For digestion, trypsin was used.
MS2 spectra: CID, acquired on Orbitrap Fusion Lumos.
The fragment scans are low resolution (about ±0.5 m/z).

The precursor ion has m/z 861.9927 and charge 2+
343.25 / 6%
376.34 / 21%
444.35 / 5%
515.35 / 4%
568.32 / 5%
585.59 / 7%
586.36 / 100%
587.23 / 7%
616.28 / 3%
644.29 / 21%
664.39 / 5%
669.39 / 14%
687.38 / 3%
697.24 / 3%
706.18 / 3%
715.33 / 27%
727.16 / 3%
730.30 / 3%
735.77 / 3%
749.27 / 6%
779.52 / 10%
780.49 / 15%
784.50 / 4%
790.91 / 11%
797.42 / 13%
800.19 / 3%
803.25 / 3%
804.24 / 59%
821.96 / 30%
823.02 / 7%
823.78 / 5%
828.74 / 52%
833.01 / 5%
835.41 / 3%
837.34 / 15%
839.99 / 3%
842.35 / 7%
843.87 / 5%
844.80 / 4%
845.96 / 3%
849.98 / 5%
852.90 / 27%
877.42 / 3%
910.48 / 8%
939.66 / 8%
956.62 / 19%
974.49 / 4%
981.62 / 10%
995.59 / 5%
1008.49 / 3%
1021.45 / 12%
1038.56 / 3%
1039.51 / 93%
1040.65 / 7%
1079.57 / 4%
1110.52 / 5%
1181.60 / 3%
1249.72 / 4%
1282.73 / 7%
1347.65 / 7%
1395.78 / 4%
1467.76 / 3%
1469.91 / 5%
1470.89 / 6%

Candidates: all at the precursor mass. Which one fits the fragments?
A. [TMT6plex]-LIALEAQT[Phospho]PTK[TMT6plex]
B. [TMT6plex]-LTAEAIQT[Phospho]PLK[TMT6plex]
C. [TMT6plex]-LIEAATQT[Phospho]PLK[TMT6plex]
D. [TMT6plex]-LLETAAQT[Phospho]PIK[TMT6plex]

It's B: [TMT6plex]-LTAEAIQT[Phospho]PLK[TMT6plex]. Ion types: b and y; matched: 3 for A, 12 for B, 8 for C and 7 for D.

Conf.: secure, 99%
Assignments:
343.25: b1
376.34: y1
444.35: b2
515.35: b3
568.32: y3-H2O
586.36: y3
587.23: y3 iso1
616.28: a4
644.29: b4
669.39: y4-H3PO4
687.38: a5
715.33: b5
797.42: y5-H3PO4
828.74: b6
852.90: p-H2O^2+
877.42: y5-H2O
910.48: y6-H3PO4
939.66: b7-NH3
956.62: b7
981.62: y7-H3PO4
1008.49: y6
1039.51: b8-H3PO4
1040.65: b8-H3PO4 iso1
1079.57: y7
1181.60: y9-H3PO4
1249.72: b10-H3PO4
1282.73: y10-H3PO4
1347.65: b10